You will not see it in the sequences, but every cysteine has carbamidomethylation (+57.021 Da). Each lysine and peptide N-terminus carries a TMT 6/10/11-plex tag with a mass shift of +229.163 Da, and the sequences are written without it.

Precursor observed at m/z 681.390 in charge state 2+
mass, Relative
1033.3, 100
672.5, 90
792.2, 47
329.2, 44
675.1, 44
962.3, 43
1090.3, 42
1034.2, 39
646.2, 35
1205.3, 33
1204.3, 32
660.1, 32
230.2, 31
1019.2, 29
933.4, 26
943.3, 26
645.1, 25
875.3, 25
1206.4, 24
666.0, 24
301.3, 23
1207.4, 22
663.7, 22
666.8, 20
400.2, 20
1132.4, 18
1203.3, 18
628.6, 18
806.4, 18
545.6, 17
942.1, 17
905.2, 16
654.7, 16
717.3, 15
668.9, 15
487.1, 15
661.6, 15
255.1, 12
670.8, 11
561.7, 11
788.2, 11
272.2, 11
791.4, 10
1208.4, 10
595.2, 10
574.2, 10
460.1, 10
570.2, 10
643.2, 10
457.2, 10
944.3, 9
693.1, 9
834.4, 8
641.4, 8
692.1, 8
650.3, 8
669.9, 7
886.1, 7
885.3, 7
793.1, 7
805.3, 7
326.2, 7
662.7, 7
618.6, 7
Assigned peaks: 457.2 y4, 570.2 y5, 717.3 y6, 788.2 y7, 875.3 y8, 962.3 y9, 1033.3 y10, 329.2 b1, 400.2 b2, 487.1 b3, 574.2 b4, 645.1 b5, 792.2 b6, 905.2 b7, 1019.2 b8, 1090.3 b9, 326.2 y3-NH3, 672.5 prec-H2O^2, 793.1 b6+i, 1034.2 y10+i
Top hit: VASSAFLNAPR
Certainty: secure, 99%
Modifications: only the fixed ones
Chemical formula: C58[13C]4H101N16[15N]O17
Calculated monoisotopic mass: 1360.7666 Da
Cleavages seen: 9 of 10
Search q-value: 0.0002
Protein match: Ral GTPase-activating protein subunit alpha-1 (Ralgapa1, Q6GYP7)
Residues: 1220-1230
Species: Mus musculus

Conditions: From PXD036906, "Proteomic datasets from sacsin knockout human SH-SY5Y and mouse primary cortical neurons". Species: Mus musculus. The protease used was trypsin. Fragmentation | CID. MS2 resolution: low (0.5 m/z tolerance).